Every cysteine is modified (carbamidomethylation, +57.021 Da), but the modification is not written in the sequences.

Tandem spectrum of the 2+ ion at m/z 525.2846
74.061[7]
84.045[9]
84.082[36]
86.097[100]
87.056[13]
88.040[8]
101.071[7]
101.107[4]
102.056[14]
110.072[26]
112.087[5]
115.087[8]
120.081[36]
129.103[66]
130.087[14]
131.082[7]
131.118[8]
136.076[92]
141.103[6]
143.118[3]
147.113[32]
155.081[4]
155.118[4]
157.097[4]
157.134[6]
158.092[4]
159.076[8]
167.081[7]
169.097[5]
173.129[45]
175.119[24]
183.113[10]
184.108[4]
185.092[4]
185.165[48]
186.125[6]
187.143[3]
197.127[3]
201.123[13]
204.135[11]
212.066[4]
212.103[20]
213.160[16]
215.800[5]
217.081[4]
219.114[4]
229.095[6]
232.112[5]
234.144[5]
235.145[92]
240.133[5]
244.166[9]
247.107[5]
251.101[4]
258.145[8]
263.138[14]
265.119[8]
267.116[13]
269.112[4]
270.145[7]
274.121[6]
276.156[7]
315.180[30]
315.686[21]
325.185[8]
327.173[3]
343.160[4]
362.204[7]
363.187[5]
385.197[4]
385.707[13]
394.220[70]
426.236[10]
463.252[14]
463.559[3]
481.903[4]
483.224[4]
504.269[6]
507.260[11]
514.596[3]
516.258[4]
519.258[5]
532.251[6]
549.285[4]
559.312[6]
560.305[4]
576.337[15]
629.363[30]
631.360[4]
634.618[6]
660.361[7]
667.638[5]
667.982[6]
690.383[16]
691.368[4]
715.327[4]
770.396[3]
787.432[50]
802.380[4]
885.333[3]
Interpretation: YVPNLTQSK [0.99]
Modifications: none | Molecular formula: C47H76N12O15 | Calculated monoisotopic mass: 1048.5553 Da | Mass error: -0.6 ppm | Share of listed intensity explained: 51% | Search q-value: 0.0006 | Source protein: Coenzyme Q-binding protein COQ10 START domain-containing protein (Esi_0087_0008, D7G841) | Location: 54-62 | Taxon: Ectocarpus siliculosus
Interpreted peaks: 74.061 (immonium T), 84.045 (immonium Q-NH3), 84.082 (immonium K-NH3), 86.097 (immonium L/I), 87.056 (immonium N), 101.071 (immonium Q), 101.107 (immonium K), 129.103 (y1-H2O), 130.087 (y1-NH3), 136.076 (immonium Y), 147.113 (y1), 234.144 (y2), 235.145 (a2), 263.138 (b2), 325.185 (int PNL), 362.204 (y3), 385.707 (y7-NH3^2), 394.220 (y7^2), 426.236 (int PNLT), 463.252 (y4), 559.312 (y5-NH3), 576.337 (y5), 690.383 (y6), 787.432 (y7)

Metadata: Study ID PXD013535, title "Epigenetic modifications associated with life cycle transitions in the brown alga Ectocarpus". Source organism: Ectocarpus siliculosus. Sample details: strain: Ec32; material: histones from isolated nuclei; extract: acid-extracted histones, SDS-PAGE gel band, protease digest. Protease used: trypsin. Setup: Q Exactive HF-X, HCD.